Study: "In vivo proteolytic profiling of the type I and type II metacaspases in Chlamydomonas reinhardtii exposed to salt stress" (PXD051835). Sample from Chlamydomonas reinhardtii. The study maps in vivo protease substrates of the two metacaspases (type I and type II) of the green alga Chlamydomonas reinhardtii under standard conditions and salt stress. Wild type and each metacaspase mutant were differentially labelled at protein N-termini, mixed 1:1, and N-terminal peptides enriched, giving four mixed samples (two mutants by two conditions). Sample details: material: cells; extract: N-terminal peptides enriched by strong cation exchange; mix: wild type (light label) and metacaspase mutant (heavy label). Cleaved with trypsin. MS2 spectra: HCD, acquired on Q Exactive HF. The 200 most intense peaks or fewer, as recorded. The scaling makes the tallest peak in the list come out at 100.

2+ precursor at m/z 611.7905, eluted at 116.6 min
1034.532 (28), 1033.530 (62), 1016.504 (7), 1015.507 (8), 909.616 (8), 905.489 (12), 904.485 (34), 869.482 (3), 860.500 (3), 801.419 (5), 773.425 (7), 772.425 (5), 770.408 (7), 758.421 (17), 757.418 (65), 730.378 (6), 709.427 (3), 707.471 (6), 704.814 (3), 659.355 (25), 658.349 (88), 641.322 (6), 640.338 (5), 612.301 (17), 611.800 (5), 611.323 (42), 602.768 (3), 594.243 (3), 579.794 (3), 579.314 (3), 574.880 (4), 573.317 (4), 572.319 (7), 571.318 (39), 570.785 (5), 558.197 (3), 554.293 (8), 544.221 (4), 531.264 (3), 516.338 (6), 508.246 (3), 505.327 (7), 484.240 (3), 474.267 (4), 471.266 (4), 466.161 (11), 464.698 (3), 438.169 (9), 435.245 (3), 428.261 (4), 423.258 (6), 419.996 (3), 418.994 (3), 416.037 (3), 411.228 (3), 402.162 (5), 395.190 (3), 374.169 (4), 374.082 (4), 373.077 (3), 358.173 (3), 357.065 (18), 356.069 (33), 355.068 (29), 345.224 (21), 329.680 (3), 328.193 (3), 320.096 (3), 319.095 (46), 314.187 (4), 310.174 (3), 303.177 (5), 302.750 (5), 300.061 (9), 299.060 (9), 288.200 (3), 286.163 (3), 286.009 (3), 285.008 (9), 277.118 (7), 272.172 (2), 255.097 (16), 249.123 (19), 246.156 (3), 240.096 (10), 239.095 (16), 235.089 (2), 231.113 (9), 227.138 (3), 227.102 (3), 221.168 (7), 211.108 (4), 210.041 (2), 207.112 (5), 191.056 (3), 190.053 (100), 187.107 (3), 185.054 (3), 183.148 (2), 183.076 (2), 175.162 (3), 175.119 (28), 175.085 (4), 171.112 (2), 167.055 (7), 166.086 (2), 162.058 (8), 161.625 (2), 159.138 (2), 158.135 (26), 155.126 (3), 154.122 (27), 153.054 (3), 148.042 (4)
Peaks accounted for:
175.119 y1
288.200 y2
345.224 y3
474.267 y4
571.318 y5
286.163 y5^2
658.349 y6
329.680 y6^2
757.418 y7
904.485 y8
1033.530 y9
190.053 b1
319.095 b2
466.161 b3
328.193 y3-NH3
554.293 y5-NH3
640.338 y6-H2O
641.322 y6-NH3
255.097 b2-CH4SO
402.162 b3-CH4SO
162.058 a1
438.169 a3
579.794 prec-CH4SO^2
171.112 internal GL
187.107 internal VS
227.102 internal PE
249.123 internal EF-CO
277.118 internal EF
191.056 b1+i
320.096 b2+i
572.319 y5+i
573.317 y5+2i
659.355 y6+i
758.421 y7+i
905.489 y8+i
1034.532 y9+i
Proposed peptide: (+42.01)-M(+15.99)EFVSPEGLR
Match confidence: 0.99
Precursor mass error: -2.9 ppm | Share of listed intensity explained: 58% | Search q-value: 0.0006 | Protein: Uncharacterized protein (CHLRE_06g284500v5, A8J275) | Species: Chlamydomonas reinhardtii | Order taken from the database: none